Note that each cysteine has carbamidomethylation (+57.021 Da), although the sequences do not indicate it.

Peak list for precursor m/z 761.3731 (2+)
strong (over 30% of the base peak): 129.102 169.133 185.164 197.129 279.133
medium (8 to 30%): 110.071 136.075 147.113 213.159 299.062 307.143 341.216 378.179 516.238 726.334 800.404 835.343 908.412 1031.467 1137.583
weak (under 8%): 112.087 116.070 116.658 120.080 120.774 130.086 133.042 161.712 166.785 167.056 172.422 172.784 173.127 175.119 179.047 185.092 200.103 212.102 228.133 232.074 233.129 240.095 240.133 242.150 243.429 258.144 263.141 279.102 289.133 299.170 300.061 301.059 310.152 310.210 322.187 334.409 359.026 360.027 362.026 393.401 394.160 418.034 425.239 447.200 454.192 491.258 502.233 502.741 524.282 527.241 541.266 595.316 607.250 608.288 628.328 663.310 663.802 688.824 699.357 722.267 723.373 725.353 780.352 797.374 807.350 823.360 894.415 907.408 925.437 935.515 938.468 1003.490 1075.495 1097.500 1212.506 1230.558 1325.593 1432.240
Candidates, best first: {"PVLDCHTAHIACK": "tentative, 45%", "PVIDCHTAHIACK": "tentative, 45%"}
These differ only by I and L, which have the same mass.
Peak annotations (first sequence): imm H at 110.071, y1-H2O at 129.102, y1-NH3 at 130.086, imm C(cam) at 133.042, y1 at 147.113, a2 at 169.133, b2 at 197.129, y2-H2O at 289.133, y2 at 307.143, internal-HTA at 310.152, b3 at 310.210, internal-AHI at 322.187, y3 at 378.179, b4 at 425.239, y4 at 491.258, b9++ at 516.238, y5 at 628.328, y11++ at 663.310, y6 at 699.357, y7 at 800.404, b7 at 823.360, b8 at 894.415, b9 at 1031.467, y9 at 1097.500, y10 at 1212.506, y11 at 1325.593

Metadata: The specimen is from Homo sapiens. Frag. method: HCD.